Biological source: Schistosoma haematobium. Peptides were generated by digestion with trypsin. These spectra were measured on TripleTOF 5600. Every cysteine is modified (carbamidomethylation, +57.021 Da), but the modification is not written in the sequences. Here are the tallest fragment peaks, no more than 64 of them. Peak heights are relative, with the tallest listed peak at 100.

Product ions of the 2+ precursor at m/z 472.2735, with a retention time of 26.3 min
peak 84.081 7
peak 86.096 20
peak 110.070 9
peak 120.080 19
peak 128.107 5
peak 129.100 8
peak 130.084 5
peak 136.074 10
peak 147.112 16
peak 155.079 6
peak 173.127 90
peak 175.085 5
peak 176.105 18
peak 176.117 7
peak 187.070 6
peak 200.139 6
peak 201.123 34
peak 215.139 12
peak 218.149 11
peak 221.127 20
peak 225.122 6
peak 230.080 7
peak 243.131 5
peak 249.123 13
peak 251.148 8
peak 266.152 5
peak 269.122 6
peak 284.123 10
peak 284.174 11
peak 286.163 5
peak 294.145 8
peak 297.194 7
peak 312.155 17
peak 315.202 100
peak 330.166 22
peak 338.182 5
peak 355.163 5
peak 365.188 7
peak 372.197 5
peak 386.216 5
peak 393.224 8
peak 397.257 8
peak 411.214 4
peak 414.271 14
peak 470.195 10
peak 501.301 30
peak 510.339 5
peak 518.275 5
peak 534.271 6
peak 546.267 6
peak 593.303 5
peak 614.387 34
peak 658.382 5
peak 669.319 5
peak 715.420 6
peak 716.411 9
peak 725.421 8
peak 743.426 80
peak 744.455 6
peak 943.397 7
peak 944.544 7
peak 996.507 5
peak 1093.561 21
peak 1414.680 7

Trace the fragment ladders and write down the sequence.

The neutral mass calculated from the precursor m/z 472.2735 and charge 2+ is 942.532 Da.

y series, C-terminal residue first, counted from water plus a proton (19.018):
y1 147.112: +128.094 = K
y2 218.149: +71.037 = A
y3 315.202: +97.053 = P
y4 414.271: +99.069 = V
y5 501.301: +87.030 = S
y6 614.387: +113.086 = L/I
y7 743.426: +129.039 = E
Mass difference, last y ion to MH+: 200.11 = a gap that may be L/I + S, or T + V (this step gives no order)

Beginning at a proton (1.007), read the b ions from the N-terminus:
b2 201.123: +200.116 = a gap that may be L/I + S, or T + V (this step gives no order)
b3 330.166: +129.043 = E

These steps get as far as <200.116>ELSVPAK, leaving the gaps open. Mass does not tell L from I, so L stands for either.

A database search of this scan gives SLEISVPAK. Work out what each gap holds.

Gap 200.116 -> SL (200.116)
Its calculated mass is 942.539 Da, and the precursor gives 942.532.

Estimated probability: 99%
Matched peaks:
  315.20 y3
  173.13 a2
  743.43 y7
  614.39 y6
  201.12 b2
  501.30 y5
  330.17 b3
  86.10 immonium L/I
  312.16 b3-18
  147.11 y1
  414.27 y4
  218.15 y2
  725.42 y7-18
  129.10 y1-18
  84.08 immonium K-17
  297.19 y3-18
  200.14 y2-18
  130.08 y1-17